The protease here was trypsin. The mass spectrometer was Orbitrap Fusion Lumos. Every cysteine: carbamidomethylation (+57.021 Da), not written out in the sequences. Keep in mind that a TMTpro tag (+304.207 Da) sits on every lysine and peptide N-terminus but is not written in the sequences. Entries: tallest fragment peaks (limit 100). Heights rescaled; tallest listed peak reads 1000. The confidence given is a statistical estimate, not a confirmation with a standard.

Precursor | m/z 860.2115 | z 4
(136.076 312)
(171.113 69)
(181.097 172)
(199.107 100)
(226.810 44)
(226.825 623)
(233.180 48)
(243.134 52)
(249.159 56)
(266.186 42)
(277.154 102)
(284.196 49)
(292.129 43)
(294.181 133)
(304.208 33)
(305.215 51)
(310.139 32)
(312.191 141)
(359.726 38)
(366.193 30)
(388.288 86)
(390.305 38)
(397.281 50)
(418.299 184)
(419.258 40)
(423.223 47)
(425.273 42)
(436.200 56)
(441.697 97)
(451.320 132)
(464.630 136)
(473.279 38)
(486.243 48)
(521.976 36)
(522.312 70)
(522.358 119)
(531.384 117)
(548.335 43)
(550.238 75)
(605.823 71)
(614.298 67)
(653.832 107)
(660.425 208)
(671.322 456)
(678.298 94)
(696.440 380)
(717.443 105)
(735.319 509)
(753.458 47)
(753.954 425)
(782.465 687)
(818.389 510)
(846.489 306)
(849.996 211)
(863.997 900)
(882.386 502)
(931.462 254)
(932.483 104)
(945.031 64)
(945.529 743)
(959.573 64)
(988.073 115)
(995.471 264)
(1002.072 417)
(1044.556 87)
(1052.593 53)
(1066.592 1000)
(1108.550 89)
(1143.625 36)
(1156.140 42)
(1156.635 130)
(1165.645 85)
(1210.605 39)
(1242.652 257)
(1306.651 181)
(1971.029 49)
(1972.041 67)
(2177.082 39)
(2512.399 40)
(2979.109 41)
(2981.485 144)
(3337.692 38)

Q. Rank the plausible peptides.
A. LLEGELKDGYYLEPTILFGQNNM(ox)R
Estimated probability: 0.99

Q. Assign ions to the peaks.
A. 1066.592: b13^2; 863.997: b10^2; 945.529: b11^2; 782.465: b9^2; 818.389: y7-CH4SO; 735.319: y6; 882.386: y7; 671.322: y6-CH4SO; 753.954: b8^2; 1002.072: b12^2; 696.440: b7^2; 136.076: Y immonium; 846.489: b5; 995.471: y8; 1242.652: y11-CH4SO; 660.425: b3; 418.299: b1; 1306.651: y11; 181.097: int(PT-H2O); 312.191: int(PTI); 294.181: int(PTI-H2O); 1156.635: b15-H2O^2; 531.384: b2; 653.832: y11^2; 717.443: b4; 277.154: int(YL); 199.107: int(PT); 441.697: y7^2; 678.298: y5; 1108.550: y9; 1044.556: y9-CH4SO; 1165.645: b15^2; 550.238: y4; 171.113: int(PT-CO); 614.298: y5-CH4SO; 959.573: b6; 436.200: y3; 249.159: int(YL-CO); 243.134: int(LE); 305.215: tag ion; 486.243: y4-CH4SO; 548.335: int(KD); 425.273: int(PTIL); 390.305: a1

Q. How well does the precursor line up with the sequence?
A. From the calculated m/z, 860.2122, an error of -0.8 ppm follows.

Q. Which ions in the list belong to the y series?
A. y3, y4, y5, y6, y7, y8, y9 and y11.